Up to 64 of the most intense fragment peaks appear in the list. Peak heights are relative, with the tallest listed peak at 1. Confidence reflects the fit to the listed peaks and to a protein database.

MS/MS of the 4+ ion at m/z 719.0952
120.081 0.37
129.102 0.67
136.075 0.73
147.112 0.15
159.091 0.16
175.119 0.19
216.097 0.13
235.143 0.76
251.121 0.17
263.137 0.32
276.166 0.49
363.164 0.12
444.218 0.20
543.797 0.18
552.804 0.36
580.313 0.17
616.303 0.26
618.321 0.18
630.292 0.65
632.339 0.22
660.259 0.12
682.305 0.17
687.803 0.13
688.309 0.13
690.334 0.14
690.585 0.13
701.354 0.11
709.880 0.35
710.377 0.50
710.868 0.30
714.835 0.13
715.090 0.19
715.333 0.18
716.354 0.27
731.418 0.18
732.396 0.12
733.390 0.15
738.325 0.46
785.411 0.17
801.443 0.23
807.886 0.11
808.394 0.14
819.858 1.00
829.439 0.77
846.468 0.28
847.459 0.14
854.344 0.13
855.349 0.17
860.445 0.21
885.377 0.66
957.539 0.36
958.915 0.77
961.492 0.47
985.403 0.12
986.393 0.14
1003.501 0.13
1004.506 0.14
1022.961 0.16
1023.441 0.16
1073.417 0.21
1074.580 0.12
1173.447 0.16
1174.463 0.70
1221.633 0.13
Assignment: DTLRETIKFMYTDWADRDNPETR, probability 99%
Modifications: none
Elemental formula: C124H189N35O42S
Monoisotopic mass: 2872.3450 Da
Matched intensity: 54%
From protein: Neuroligin-3 (NLGN3, Q9NZ94)
Location: 448-470
Taxon: Homo sapiens
Precursor neutral mass: 2872.352 Da
Residues the ladder does not order: T2-T6, W14-D16, R17-D18, N19-E21
Fragment assignments:
120.081 → Imm-F
136.075 → Imm-Y
159.091 → Imm-W
175.119 → y1
276.166 → y2
444.218 → y7^2
543.797 → b9-H2O^2
552.804 → b9^2
616.303 → y5
618.321 → b10^2
630.292 → y10^2
682.305 → y16^3
687.803 → y11^2
688.309 → y11^2 M+1
690.334 → y22^4
690.585 → y22^4 M+1
714.835 → parent-NH3^4
715.090 → parent-NH3^4 M+1
716.354 → b6
738.325 → y12^2
801.443 → a7
807.886 → b13^2
808.394 → b13^2 M+1
819.858 → y13^2
829.439 → b7
885.377 → y14^2
957.539 → b8
958.915 → y15^2
1022.961 → y16^2

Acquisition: Taxon: Homo sapiens. Proteins were proteolysed with trypsin. The data were collected using HCD fragmentation.